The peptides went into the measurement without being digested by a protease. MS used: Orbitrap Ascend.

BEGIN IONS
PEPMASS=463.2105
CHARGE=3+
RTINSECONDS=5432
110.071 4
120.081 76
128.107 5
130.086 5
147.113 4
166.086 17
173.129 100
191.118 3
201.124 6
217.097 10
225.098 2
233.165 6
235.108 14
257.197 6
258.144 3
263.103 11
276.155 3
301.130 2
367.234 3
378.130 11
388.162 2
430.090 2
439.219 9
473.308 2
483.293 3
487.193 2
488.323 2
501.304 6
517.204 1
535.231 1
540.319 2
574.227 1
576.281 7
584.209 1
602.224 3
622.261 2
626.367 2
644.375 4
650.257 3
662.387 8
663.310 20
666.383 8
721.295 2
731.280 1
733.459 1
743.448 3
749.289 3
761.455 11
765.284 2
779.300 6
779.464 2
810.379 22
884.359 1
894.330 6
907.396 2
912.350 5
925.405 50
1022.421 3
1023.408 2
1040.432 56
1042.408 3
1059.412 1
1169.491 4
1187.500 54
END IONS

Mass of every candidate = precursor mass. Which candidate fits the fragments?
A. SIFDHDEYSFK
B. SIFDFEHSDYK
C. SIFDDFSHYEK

C, sequence SIFDDFSHYEK.

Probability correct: 0.99
Ions assigned:
mz,ion
173.129,a2
120.081,F immonium
1040.432,y8
1187.500,y9
925.405,y7
810.379,y6
663.310,y5
235.108,internal FS
263.103,internal FD
378.130,internal FDD
217.097,internal FS-H2O
439.219,y3
576.281,y4
201.124,b2
130.086,y1-NH3
1169.491,y9-H2O
110.071,H immonium
147.113,y1
1022.421,y8-H2O
258.144,y2-H2O
276.155,y2
907.396,y7-H2O
388.162,internal SHY
487.193,internal DFSH
301.130,internal HY
225.098,internal SH
1023.408,y8-NH3
517.204,internal SHYE
535.231,internal FSHY